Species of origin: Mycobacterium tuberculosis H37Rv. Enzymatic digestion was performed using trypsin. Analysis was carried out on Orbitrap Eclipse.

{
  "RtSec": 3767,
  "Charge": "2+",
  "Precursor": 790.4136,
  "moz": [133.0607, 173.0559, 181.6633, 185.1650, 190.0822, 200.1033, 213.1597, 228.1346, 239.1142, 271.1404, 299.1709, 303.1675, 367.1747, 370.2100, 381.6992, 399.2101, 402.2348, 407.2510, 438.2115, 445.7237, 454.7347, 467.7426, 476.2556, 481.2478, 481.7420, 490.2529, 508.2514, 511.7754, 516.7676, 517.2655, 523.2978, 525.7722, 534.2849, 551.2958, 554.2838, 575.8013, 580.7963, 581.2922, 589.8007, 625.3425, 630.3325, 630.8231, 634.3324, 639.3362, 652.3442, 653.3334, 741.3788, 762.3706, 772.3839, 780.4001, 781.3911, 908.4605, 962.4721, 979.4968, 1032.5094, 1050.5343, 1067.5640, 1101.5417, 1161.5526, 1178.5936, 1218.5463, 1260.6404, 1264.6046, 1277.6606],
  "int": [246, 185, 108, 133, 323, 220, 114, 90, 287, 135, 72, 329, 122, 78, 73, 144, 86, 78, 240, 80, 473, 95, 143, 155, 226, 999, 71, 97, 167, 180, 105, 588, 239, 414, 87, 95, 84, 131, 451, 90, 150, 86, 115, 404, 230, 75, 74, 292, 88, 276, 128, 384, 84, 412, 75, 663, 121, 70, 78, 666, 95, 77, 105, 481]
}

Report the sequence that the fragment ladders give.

Since the precursor at m/z 790.4136 has charge 2+, its neutral mass is 1578.813 Da.

y ladder as read from the C-terminus, with water plus a proton (19.018) as the base:
y1 133.0607: +114.0429 = N
y2 190.0822: +57.0215 = G
y3 303.1675: +113.0853 = L/I
y4 402.2348: +99.0673 = V
Between the last y ion and the whole peptide (MH+): 1177.59 = a stretch that the mass alone does not identify

b ladder, read from the N-terminal end, beginning with a proton (1.007):
b2 239.1142: +238.1069 = a gap (could be H + T, in either order)
b3 367.1747: +128.0605 = Q
b4 438.2115: +71.0368 = A
b5 551.2958: +113.0843 = L/I
b6 652.3442: +101.0484 = T
b7 780.4001: +128.0559 = Q
b8 908.4605: +128.0604 = Q
b9 979.4968: +71.0363 = A
b10 1050.5343: +71.0375 = A
b11 1178.5936: +128.0593 = Q
b12 1277.6606: +99.0670 = V
Final b -> MH+ less water: 284.15 = a gap (could be Q + R, in either order)

These steps get as far as <gap 238.1069>QALTQQAAQVLGN, leaving the gaps open. Each L may be isoleucine.

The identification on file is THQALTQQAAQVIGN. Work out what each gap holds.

The gap of 238.1069 is TH, calculated 238.107.
Peptide mass: 1578.811 Da (calculated).

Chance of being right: 99%
Peaks accounted for:
mz,ion
133.0607,y1
173.0559,y2-NH3
185.1650,int VI-CO
190.0822,y2
200.1033,int QA
213.1597,int VI
228.1346,int QV
239.1142,b2
271.1404,int QAA
299.1709,int AQV
303.1675,y3
367.1747,b3
370.2100,int AAQV
381.6992,b7-H2O^2+
402.2348,y4
438.2115,b4
445.7237,b8-H2O^2+
454.7347,b8^2+
481.2478,b9-H2O^2+
481.7420,b9-NH3^2+
490.2529,b9^2+
516.7676,b10-H2O^2+
517.2655,b10-H2O^2+ iso1
523.2978,a5
525.7722,b10^2+
551.2958,b5
580.7963,b11-H2O^2+
581.2922,b11-NH3^2+
589.8007,b11^2+
630.3325,b12-H2O^2+
630.8231,b12-NH3^2+
634.3324,b6-H2O
639.3362,b12^2+
652.3442,b6
780.4001,b7
908.4605,b8
962.4721,b9-NH3
979.4968,b9
1050.5343,b10
1178.5936,b11
1260.6404,b12-NH3
1277.6606,b12